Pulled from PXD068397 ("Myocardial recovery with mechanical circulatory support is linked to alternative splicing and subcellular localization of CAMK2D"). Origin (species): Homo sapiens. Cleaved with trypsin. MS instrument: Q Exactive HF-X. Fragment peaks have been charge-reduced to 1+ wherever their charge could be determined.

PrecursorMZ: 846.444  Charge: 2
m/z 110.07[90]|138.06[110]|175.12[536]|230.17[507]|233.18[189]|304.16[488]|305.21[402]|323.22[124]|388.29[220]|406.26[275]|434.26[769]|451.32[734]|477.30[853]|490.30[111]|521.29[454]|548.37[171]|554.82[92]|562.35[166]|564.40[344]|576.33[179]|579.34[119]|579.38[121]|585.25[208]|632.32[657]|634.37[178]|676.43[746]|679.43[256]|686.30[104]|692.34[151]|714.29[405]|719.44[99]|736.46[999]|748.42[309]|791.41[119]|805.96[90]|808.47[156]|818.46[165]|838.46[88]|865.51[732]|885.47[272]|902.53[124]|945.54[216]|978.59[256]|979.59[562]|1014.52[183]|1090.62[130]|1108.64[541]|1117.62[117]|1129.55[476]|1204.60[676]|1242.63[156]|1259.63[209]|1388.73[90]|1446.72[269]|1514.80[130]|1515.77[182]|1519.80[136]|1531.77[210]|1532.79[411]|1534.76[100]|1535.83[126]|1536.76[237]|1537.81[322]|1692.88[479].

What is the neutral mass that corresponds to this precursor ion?
1690.873 Da, where the mass equals 2 times (m/z − 1.00728).

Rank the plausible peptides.
(tmtpro)-EC(triox)ELEK(tmtpro)ER
Confidence: 0.90

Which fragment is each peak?
y1 = 175.12 | y2 = 304.16 | tag ion = 305.21 | a1 = 406.26 | b1 = 434.26 | b2 = 585.25 | a3 = 686.30 | b3 = 714.29 | y3-NH3 = 719.44 | y3 = 736.46 | y4 = 865.51 | y5 = 978.59 | y6-NH3 = 1090.62 | b6 = 1388.73

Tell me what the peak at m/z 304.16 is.
mz=304.16; ion=y2; description=the last 2 residues (ER), charge 1+

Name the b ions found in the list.
b1, b2, b3 and b6.

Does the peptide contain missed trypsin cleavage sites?
Total missed: 1 (after K6).

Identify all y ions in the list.
y1, y2, y3, y4 and y5.